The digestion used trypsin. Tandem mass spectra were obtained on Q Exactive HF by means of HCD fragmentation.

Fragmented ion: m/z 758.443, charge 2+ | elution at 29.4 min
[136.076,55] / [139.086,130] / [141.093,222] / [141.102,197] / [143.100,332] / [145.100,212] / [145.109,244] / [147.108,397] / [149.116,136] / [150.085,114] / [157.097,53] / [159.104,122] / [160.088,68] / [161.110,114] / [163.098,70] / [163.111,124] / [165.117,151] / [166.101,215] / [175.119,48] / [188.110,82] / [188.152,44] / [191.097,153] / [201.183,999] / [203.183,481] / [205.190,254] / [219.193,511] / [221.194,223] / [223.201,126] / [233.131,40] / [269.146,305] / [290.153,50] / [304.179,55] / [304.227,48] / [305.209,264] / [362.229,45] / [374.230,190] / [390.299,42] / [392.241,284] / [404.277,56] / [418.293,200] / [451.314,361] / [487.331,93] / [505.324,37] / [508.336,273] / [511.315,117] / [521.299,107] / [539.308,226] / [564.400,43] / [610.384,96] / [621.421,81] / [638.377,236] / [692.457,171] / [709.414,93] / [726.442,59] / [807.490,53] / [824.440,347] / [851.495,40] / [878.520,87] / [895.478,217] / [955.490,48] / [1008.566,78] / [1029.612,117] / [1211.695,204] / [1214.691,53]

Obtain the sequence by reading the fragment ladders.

With m/z 758.443 and charge 2+, the precursor has a neutral mass of 1514.871 Da.

y ladder (C-terminus first), start = water + proton (19.018):
y1 451.314: +432.296 = K(+304.21)
y2 508.336: +57.022 = G
y3 621.421: +113.085 = L/I
y4 692.457: +71.036 = A
y5 807.490: +115.033 = D
y6 878.520: +71.030 = A
Remaining mass between the last y ion and MH+: 637.36 = a gap that could be F + W, after taking off the terminal +304.21

b ladder as read from the N-terminus, with a proton (1.007) as the base:
b1 392.241: +391.234 = S with the terminal +304.21
b2 539.308: +147.067 = F
b3 638.377: +99.069 = V
b4 709.414: +71.037 = A
b5 824.440: +115.026 = D
b6 895.478: +71.038 = A
b7 1008.566: +113.088 = L/I
Interval from the last b ion to the full peptide (MH+ less H2O): 489.30 = a gap that could be G + K(+304.21)

The spectrum is assigned to [+304.2054]-SFVADAIGK[+304.2054], calculated mass 1514.892 Da. Note that the steps do not separate L from I.

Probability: 0.90
Fragment ions: 305.21: cleaved tag | 392.24: b1 | 451.31: y1 | 508.34: y2 | 511.32: a2 | 521.30: b2-H2O | 539.31: b2 | 610.38: a3 | 621.42: y3 | 638.38: b3 | 692.46: y4 | 709.41: b4 | 807.49: y5 | 824.44: b5 | 878.52: y6 | 895.48: b6 | 1008.57: b7